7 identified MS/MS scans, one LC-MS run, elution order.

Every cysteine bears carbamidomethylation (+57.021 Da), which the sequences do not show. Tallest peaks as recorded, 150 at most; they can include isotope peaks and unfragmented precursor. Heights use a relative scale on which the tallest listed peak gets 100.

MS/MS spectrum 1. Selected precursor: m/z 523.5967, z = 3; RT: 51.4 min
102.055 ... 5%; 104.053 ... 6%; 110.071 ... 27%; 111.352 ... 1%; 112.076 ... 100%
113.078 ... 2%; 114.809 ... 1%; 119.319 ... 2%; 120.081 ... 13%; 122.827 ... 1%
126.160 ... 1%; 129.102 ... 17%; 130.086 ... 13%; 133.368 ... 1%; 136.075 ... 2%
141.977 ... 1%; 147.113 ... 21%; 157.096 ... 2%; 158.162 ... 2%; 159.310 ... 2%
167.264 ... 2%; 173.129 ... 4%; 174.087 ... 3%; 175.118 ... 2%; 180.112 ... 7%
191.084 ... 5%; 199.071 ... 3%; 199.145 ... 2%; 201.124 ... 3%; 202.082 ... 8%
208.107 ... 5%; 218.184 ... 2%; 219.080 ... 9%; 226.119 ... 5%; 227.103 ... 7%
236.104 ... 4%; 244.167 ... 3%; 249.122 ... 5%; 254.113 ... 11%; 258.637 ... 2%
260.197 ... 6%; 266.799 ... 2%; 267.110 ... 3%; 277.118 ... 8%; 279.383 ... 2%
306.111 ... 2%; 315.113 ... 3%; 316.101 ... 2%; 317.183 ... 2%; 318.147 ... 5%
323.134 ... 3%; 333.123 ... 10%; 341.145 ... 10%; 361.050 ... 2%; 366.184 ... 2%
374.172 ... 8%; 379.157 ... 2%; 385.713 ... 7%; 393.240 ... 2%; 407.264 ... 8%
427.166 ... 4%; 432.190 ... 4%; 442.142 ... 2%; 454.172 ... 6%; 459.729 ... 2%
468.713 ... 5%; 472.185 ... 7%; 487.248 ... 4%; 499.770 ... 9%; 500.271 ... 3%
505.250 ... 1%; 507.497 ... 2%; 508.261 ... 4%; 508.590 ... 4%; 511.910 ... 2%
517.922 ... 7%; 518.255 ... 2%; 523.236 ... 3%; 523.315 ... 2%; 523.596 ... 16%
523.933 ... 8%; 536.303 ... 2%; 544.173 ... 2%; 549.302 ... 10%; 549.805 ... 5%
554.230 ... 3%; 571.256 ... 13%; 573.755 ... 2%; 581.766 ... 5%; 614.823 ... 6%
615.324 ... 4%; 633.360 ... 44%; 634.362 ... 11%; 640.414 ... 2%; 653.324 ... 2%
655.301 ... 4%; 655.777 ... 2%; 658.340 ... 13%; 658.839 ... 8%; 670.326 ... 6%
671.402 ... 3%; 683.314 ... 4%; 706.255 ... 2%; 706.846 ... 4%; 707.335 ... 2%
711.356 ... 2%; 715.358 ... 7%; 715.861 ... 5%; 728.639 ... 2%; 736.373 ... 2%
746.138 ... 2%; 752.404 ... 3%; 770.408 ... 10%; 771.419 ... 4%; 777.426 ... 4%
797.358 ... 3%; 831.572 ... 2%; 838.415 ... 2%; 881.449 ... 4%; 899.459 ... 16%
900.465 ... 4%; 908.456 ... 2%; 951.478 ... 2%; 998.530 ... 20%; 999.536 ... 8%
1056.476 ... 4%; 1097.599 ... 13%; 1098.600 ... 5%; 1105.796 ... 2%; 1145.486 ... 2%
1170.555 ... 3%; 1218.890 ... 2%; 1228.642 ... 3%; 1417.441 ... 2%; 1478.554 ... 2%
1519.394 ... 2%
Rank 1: (ac)-PNSMVVEHPEFLK (0.99)
Share of listed intensity explained: 79%
Cleavages seen: 12 of 12
Annotation:
- y1+, 147.113
- y2+, 260.197
- y3+, 407.264
- y4+, 536.303
- y5+, 633.360
- y5++, 317.183
- y6++, 385.713
- y7+, 899.459
- y8+, 998.530
- y8++, 499.770
- y9+, 1097.599
- y9++, 549.302
- y10+, 1228.642
- y10++, 614.823
- y11++, 658.340
- y12++, 715.358
- b2+, 254.113
- b3+, 341.145
- b4+, 472.185
- b5+, 571.256
- b6+, 670.326
- b8++, 468.713
- b10++, 581.766
- b11++, 655.301
- y1-H2O+, 129.102
- y1-NH3+, 130.086
- y6-H2O+, 752.404
- y7-H2O+, 881.449
- y12-NH3++, 706.846
- b2-H2O+, 236.104
- b3-H2O+, 323.134
- b4-H2O+, 454.172
- b5-NH3+, 554.230
- b10-NH3+, 1145.486
- a1+, 112.076
- a2+, 226.119
- prec-NH3+++, 517.922
- prec+++, 523.596
- int(NS-CO), 174.087
- int(SM-CO), 191.084
- int(VV), 199.145
- int(NS), 202.082
- int(SM), 219.080
- int(PE), 227.103
- int(EF-CO), 249.122
- int(EH), 267.110
- int(EF), 277.118
- int(NSM-H2O), 315.113
- int(SMV), 318.147
- int(NSM), 333.123
- int(PEF), 374.172
- int(NSMV), 432.190
- Imm-E, 102.055
- Imm-M, 104.053
- Imm-H, 110.071
- Imm-F, 120.081
- a1+ isotope, 113.078
- y8++ isotope, 500.271
- prec-NH3+++ isotope, 518.255
- prec+++ isotope, 523.933
- y9++ isotope, 549.805
- y10++ isotope, 615.324
- y5+ isotope, 634.362
- y11++ isotope, 658.839
- y12++ isotope, 715.861
- y7+ isotope, 900.465
- y8+ isotope, 999.536
- y9+ isotope, 1098.600

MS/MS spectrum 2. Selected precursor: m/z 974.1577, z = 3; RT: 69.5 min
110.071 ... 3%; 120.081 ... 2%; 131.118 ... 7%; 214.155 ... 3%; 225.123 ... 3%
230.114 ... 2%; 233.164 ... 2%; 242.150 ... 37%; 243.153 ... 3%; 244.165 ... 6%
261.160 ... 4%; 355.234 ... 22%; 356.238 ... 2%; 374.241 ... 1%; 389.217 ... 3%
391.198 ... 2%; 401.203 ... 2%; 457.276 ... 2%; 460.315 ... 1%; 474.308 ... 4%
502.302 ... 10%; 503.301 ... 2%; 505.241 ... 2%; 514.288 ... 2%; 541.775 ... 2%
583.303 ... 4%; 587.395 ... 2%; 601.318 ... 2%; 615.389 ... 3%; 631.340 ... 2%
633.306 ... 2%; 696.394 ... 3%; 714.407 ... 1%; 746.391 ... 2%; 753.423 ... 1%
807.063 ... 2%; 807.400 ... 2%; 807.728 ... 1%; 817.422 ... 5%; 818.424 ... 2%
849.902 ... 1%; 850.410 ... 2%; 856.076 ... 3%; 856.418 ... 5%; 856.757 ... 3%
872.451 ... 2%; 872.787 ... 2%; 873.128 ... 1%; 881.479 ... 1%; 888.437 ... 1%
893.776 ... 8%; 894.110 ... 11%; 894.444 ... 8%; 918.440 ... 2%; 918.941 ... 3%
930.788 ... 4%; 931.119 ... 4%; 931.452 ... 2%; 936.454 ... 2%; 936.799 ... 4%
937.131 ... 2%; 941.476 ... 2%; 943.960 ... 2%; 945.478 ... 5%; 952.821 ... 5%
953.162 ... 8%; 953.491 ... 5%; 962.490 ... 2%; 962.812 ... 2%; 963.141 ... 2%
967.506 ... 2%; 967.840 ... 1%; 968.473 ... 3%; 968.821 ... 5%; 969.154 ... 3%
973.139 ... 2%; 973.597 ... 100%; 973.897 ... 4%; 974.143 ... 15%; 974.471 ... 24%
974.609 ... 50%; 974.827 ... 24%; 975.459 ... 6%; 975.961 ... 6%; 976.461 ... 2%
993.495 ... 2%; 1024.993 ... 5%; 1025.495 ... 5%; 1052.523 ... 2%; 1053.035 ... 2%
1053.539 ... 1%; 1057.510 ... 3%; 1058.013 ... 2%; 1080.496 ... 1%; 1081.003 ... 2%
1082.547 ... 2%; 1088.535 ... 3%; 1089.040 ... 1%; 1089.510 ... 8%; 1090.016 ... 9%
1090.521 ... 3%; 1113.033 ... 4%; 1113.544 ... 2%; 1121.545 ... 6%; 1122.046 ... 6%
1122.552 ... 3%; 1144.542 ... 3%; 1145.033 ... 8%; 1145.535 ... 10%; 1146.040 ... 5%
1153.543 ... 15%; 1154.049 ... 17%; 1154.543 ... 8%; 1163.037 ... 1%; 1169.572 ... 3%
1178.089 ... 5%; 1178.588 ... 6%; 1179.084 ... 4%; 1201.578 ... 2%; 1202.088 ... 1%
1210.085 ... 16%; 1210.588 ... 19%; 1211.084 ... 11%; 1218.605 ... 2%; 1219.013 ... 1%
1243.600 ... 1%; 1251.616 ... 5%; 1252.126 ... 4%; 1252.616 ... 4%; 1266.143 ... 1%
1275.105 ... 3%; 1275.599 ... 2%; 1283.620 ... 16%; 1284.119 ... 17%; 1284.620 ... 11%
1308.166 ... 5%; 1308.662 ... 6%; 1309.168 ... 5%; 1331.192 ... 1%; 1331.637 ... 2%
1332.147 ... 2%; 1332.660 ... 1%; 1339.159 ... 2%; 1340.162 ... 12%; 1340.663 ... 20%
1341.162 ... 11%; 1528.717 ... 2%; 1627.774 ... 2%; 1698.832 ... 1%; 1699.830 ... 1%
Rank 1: LQLFIQEVNHAVEETSHQALQNM(ox)PK (0.99)
Share of listed intensity explained: 59%
Cleavages seen: 19 of 24
Annotation:
- y2+, 244.165
- y3+, 391.198
- y4+, 505.241
- y5+, 633.306
- y6+, 746.391
- y7+, 817.422
- y8+, 945.478
- y9+, 1082.547
- y9++, 541.775
- y10+, 1169.572
- y13+, 1528.717
- y14+, 1627.774
- y15+, 1698.832
- y15++, 849.902
- y16++, 918.440
- y18++, 1024.993
- y19++, 1089.510
- y20++, 1153.543
- y21++, 1210.085
- y22++, 1283.620
- y23++, 1340.162
- y23+++, 893.776
- b2+, 242.150
- b3+, 355.234
- b4+, 502.302
- b5+, 615.389
- b18++, 1052.523
- b23++, 1339.159
- y7-CH4SO+, 753.423
- y8-CH4SO+, 881.479
- y19-CH4SO++, 1057.510
- y19-H2O++, 1080.496
- y20-CH4SO++, 1121.545
- y20-H2O++, 1144.542
- y20-NH3++, 1145.033
- y21-CH4SO++, 1178.089
- y22-CH4SO++, 1251.616
- y22-NH3++, 1275.105
- y23-CH4SO++, 1308.166
- y23-NH3++, 1331.637
- b2-NH3+, 225.123
- a2+, 214.155
- a4+, 474.308
- a5+, 587.395
- prec-CH4SO+++, 952.821
- prec-NH3+++, 968.473
- int(LF-CO), 233.164
- int(LF), 261.160
- int(LFI), 374.241
- int(QLF), 389.217
- Imm-H, 110.071
- Imm-F, 120.081
- b2+ isotope, 243.153
- b3+ isotope, 356.238
- b4+ isotope, 503.301
- y7+ isotope, 818.424
- y15++ isotope, 850.410
- y23+++ isotope, 894.110
- y23+++ 2nd isotope, 894.444
- y16++ isotope, 918.941
- prec-CH4SO+++ isotope, 953.162
- prec-CH4SO+++ 2nd isotope, 953.491
- y18++ isotope, 1025.495
- y19-CH4SO++ isotope, 1058.013
- y19-H2O++ isotope, 1081.003
- y19++ isotope, 1090.016
- y19++ 2nd isotope, 1090.521
- y20-CH4SO++ isotope, 1122.046
- y20-CH4SO++ 2nd isotope, 1122.552
- y20-NH3++ isotope, 1145.535
- y20-NH3++ 2nd isotope, 1146.040
- y20++ isotope, 1154.049
- y20++ 2nd isotope, 1154.543
- y21-CH4SO++ isotope, 1178.588
- y21-CH4SO++ 2nd isotope, 1179.084
- y21++ isotope, 1210.588
- y21++ 2nd isotope, 1211.084
- y22-CH4SO++ isotope, 1252.126
- y22-NH3++ isotope, 1275.599
- y22++ isotope, 1284.119
- y22++ 2nd isotope, 1284.620
- y23-CH4SO++ isotope, 1308.662
- y23-CH4SO++ 2nd isotope, 1309.168
- y23-NH3++ isotope, 1332.147
- y23-NH3++ 2nd isotope, 1332.660
- y23++ isotope, 1340.663
- y23++ 2nd isotope, 1341.162
- y15+ isotope, 1699.830

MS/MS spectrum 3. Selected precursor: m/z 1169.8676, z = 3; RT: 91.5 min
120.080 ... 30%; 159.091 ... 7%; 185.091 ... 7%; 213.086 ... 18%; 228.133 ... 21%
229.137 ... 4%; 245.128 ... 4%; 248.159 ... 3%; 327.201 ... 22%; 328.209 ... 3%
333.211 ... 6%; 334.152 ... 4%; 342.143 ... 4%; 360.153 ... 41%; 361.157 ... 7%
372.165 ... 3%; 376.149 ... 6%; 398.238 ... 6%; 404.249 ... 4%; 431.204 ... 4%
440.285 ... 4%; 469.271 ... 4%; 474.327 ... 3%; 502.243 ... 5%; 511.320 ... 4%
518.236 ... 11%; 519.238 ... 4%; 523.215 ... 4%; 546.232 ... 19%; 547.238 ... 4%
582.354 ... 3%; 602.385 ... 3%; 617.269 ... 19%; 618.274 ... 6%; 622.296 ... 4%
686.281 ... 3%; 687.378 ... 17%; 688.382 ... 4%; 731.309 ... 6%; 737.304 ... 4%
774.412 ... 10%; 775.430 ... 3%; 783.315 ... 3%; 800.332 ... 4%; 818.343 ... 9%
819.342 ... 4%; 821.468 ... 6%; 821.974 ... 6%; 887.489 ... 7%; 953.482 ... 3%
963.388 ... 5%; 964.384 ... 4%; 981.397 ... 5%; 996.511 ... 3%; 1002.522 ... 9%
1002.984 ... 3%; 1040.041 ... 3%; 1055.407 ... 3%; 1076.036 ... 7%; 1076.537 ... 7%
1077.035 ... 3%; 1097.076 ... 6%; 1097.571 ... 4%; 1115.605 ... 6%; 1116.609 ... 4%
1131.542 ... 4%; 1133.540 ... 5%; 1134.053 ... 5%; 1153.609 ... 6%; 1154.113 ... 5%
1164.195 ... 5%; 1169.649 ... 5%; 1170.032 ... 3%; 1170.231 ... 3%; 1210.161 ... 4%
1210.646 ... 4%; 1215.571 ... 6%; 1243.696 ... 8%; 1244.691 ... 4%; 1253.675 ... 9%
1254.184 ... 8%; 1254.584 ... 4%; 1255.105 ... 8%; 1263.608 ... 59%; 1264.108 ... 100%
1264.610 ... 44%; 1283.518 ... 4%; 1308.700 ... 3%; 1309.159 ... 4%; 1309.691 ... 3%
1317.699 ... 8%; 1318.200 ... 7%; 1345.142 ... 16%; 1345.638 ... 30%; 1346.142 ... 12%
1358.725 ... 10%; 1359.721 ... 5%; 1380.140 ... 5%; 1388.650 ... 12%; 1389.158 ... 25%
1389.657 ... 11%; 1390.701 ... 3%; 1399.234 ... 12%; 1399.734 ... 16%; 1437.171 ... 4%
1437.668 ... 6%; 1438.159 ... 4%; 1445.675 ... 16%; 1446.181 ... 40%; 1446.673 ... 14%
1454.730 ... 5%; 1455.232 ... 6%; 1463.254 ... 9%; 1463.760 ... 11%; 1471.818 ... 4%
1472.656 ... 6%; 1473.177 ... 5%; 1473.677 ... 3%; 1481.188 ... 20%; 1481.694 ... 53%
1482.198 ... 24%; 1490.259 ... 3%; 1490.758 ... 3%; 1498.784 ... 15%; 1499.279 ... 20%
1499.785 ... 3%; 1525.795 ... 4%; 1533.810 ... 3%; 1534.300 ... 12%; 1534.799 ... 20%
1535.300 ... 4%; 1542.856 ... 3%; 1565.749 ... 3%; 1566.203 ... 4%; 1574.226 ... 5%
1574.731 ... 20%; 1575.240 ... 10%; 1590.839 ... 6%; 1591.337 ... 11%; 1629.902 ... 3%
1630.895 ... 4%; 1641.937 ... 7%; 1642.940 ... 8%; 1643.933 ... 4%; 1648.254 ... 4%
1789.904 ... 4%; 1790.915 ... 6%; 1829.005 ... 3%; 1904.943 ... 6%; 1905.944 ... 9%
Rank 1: DPFWANSYPYDFVDCSAIDKLDLSPWASVK isolated at M+1 (0.90)
Share of listed intensity explained: 68%
Cleavages seen: 22 of 29
Annotation:
- y3+, 333.211
- y4+, 404.249
- y6+, 687.378
- y7+, 774.412
- y8+, 887.489
- y9+, 1002.522
- y10+, 1115.605
- y11+, 1243.696
- y12+, 1358.725
- y13+, 1471.818
- y14+, 1542.856
- y16+, 1789.904
- y17+, 1904.943
- y19++, 1076.036
- y20++, 1133.540
- y22++, 1263.608
- y23++, 1345.142
- y24++, 1388.650
- y25++, 1445.675
- y26++, 1481.188
- y27++, 1574.226
- b2+, 213.086
- b3+, 360.153
- b4+, 546.232
- b5+, 617.269
- b6+, 731.309
- b7+, 818.343
- b8+, 981.397
- y22-NH3++, 1255.105
- y24-NH3++, 1380.140
- y25-NH3++, 1437.171
- b3-H2O+, 342.143
- b7-H2O+, 800.332
- b8-H2O+, 963.388
- a2+, 185.091
- a4+, 518.236
- int(PF), 245.128
- int(FW), 334.152
- int(WAN), 372.165
- int(PYD), 376.149
- int(PFW), 431.204
- int(PFWA), 502.243
- int(PYDF), 523.215
- Imm-F, 120.080
- Imm-W, 159.091
- b3+ isotope, 361.157
- a4+ isotope, 519.238
- b4+ isotope, 547.238
- b5+ isotope, 618.274
- y6+ isotope, 688.382
- b7+ isotope, 819.342
- b8-H2O+ isotope, 964.384
- y19++ isotope, 1076.537
- y19++ 2nd isotope, 1077.035
- y10+ isotope, 1116.609
- y11+ isotope, 1244.691
- y22++ isotope, 1264.108
- y22++ 2nd isotope, 1264.610
- y23++ isotope, 1345.638
- y23++ 2nd isotope, 1346.142
- y12+ isotope, 1359.721
- y24++ isotope, 1389.158
- y24++ 2nd isotope, 1389.657
- y25-NH3++ isotope, 1437.668
- y25-NH3++ 2nd isotope, 1438.159
- y25++ isotope, 1446.181
- y25++ 2nd isotope, 1446.673
- y26++ isotope, 1481.694
- y26++ 2nd isotope, 1482.198
- y27++ isotope, 1574.731
- y27++ 2nd isotope, 1575.240
- y16+ isotope, 1790.915
- y17+ isotope, 1905.944

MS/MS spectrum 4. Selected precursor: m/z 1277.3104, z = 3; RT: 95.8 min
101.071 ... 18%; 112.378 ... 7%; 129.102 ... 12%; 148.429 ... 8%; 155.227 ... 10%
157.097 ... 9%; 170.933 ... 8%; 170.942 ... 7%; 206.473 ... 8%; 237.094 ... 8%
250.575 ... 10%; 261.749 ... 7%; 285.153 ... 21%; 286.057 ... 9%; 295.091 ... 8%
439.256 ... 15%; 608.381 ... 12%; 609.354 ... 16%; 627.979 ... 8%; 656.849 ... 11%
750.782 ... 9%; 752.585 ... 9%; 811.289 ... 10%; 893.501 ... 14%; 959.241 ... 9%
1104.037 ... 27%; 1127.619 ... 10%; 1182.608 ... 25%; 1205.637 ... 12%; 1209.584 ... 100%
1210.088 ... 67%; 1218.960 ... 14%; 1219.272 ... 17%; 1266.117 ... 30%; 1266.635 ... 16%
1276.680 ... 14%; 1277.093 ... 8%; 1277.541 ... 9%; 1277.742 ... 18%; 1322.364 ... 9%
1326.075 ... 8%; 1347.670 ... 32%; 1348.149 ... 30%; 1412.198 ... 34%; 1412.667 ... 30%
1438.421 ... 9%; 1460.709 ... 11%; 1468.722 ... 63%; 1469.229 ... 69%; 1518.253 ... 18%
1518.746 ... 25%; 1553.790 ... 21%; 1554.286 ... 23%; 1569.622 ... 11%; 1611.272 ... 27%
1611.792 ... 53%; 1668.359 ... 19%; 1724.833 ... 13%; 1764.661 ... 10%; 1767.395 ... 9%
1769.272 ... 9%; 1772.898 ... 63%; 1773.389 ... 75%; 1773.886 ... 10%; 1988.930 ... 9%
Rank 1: GVQPLLDAVLEYLPNPSEVQNYAILNKEDDSKEK isolated at M+1 (0.90)
Share of listed intensity explained: 61%
Cleavages seen: 11 of 33
Annotation:
- y19++, 1104.037
- y21++, 1209.584
- y22++, 1266.117
- y23++, 1347.670
- y24++, 1412.198
- y25++, 1468.722
- y26++, 1518.253
- y27++, 1553.790
- y28++, 1611.272
- y31++, 1772.898
- b2+, 157.097
- b3+, 285.153
- b6+, 608.381
- b9+, 893.501
- a2+, 129.102
- int(PLLD), 439.256
- int(PLLDAV), 609.354
- Imm-Q, 101.071
- y21++ isotope, 1210.088
- y25++ isotope, 1469.229
- y26++ isotope, 1518.746
- y27++ isotope, 1554.286
- y31++ isotope, 1773.389
- y31++ 2nd isotope, 1773.886

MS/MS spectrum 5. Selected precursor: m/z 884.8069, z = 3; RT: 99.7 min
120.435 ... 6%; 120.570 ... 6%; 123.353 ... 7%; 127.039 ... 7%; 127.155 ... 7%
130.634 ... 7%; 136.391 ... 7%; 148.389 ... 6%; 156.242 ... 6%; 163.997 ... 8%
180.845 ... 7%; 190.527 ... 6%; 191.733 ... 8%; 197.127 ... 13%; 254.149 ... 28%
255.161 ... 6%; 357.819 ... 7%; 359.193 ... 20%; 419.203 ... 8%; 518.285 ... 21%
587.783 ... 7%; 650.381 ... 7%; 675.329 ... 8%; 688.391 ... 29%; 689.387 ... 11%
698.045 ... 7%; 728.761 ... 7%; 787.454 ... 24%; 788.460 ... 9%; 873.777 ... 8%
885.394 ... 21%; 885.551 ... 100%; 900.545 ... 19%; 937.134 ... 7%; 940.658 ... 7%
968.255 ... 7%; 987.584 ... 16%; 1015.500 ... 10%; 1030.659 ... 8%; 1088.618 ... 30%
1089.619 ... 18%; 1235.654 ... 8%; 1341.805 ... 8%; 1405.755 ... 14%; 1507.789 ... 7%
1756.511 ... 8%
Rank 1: ASLSPVIYDSLTGLM(ox)TSLVAVELEK (0.90)
Share of listed intensity explained: 44%
Cleavages seen: 9 of 24
Annotation:
- y4+, 518.285
- y6+, 688.391
- y7+, 787.454
- y8+, 900.545
- y9+, 987.584
- y10+, 1088.618
- y11+, 1235.654
- y13+, 1405.755
- b4+, 359.193
- b3-H2O+, 254.149
- b7-H2O+, 650.381
- b10-H2O+, 1015.500
- int(PV), 197.127
- y7+ isotope, 788.460
- y10+ isotope, 1089.619

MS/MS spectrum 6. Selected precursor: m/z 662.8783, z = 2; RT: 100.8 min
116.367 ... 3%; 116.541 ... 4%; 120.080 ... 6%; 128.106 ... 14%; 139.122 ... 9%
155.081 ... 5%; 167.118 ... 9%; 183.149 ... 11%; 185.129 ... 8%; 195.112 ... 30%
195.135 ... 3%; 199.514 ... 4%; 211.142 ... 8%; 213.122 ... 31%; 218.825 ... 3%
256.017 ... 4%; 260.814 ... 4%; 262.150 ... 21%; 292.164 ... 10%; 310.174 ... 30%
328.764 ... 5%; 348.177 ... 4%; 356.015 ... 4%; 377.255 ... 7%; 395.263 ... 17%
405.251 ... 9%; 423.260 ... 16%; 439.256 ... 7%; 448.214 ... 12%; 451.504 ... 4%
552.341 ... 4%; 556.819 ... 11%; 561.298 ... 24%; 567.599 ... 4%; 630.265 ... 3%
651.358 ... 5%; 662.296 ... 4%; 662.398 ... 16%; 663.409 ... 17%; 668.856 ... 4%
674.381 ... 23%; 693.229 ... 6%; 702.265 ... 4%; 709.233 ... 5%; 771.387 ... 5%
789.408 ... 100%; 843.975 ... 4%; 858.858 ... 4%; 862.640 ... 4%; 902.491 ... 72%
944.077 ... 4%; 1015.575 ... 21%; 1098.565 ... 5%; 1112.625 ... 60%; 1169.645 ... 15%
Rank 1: (ac)-LGPLLDILADSR (0.99)
Share of listed intensity explained: 78%
Cleavages seen: 9 of 11
Annotation:
- y2+, 262.150
- y4+, 448.214
- y5+, 561.298
- y6+, 674.381
- y7+, 789.408
- y8+, 902.491
- y9+, 1015.575
- y10+, 1112.625
- y10++, 556.819
- y11+, 1169.645
- b2+, 213.122
- b3+, 310.174
- b4+, 423.260
- y7-H2O+, 771.387
- b2-H2O+, 195.112
- b3-H2O+, 292.164
- b4-H2O+, 405.251
- a1+, 128.106
- a2+, 185.129
- a4+, 395.263
- int(GP), 155.081
- int(PL-CO), 183.149
- int(PL), 211.142
- int(PLLD), 439.256
- int(PLLDI), 552.341

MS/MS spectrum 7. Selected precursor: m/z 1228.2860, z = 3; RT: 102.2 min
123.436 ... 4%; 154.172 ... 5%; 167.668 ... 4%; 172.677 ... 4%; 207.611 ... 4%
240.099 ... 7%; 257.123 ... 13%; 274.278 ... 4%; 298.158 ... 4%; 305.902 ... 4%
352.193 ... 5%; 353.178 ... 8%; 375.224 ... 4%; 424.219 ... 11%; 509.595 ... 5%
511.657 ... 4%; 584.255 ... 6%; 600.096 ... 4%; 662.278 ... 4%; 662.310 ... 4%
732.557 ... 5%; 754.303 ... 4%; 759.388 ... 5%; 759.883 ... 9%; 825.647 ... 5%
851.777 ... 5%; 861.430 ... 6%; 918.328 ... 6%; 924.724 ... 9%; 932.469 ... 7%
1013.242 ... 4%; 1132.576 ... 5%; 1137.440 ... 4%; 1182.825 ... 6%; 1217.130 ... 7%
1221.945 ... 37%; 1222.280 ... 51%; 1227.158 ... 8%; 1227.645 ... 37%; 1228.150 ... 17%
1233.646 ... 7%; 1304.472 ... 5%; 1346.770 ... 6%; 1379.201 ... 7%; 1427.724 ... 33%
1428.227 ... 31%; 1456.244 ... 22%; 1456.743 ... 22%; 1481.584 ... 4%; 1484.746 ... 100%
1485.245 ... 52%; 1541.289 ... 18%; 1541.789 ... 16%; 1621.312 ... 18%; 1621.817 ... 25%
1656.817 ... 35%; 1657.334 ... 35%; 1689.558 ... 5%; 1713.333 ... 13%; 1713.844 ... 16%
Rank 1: QQIACIGGPPNICLDRLENWITSLAESQLQTR isolated at M+1 (0.90)
Share of listed intensity explained: 71%
Cleavages seen: 13 of 31
Annotation:
- y7+, 861.430
- y8+, 932.469
- y10+, 1132.576
- y11+, 1233.646
- y20++, 1217.130
- y23++, 1379.201
- y24++, 1427.724
- y25++, 1456.244
- y26++, 1484.746
- y27++, 1541.289
- y28++, 1621.312
- y29++, 1656.817
- y30++, 1713.333
- b2+, 257.123
- b2-NH3+, 240.099
- b3-H2O+, 352.193
- b3-NH3+, 353.178
- b4-NH3+, 424.219
- b5-NH3+, 584.255
- prec-H2O+++, 1221.945
- prec-H2O+++ isotope, 1222.280
- y24++ isotope, 1428.227
- y25++ isotope, 1456.743
- y26++ isotope, 1485.245
- y27++ isotope, 1541.789
- y28++ isotope, 1621.817
- y30++ isotope, 1713.844

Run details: Origin (species): Homo sapiens. Peptides were produced with trypsin as the protease. Fragment ions were generated by HCD.